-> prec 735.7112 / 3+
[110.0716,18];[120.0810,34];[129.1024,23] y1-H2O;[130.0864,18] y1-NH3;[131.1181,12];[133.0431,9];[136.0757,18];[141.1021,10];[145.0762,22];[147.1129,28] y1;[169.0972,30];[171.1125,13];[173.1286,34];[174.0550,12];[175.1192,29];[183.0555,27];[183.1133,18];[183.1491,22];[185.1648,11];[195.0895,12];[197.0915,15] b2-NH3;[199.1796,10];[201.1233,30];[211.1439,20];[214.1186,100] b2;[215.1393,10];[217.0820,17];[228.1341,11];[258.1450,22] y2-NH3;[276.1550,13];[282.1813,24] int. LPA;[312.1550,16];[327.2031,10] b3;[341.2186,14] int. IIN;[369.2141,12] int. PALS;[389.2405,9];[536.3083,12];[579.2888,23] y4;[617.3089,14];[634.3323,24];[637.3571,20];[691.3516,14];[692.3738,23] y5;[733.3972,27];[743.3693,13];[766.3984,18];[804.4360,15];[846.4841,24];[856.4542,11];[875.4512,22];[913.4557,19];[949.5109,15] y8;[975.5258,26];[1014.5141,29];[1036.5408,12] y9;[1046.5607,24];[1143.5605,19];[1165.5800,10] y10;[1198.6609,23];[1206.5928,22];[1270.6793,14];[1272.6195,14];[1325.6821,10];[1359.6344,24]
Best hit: VNLPALSPTM[Oxidation]ESGSIINW[Trp->Kynurenin]QK, 40%
Neutral mass: 2204.112 Da

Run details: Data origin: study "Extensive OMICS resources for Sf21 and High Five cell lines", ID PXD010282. Organisms in this study: Spodoptera frugiperda and Trichoplusia ni. Conditions of this sample: strain: Sf21; material: cells; extract: tryptic peptides, high pH reversed-phase prefractionated; method: MaxQuant Andromeda peak list, HCD FTMS. Enzymatic digestion was performed using trypsin. Fragment peaks have been charge-reduced to 1+ wherever their charge could be determined.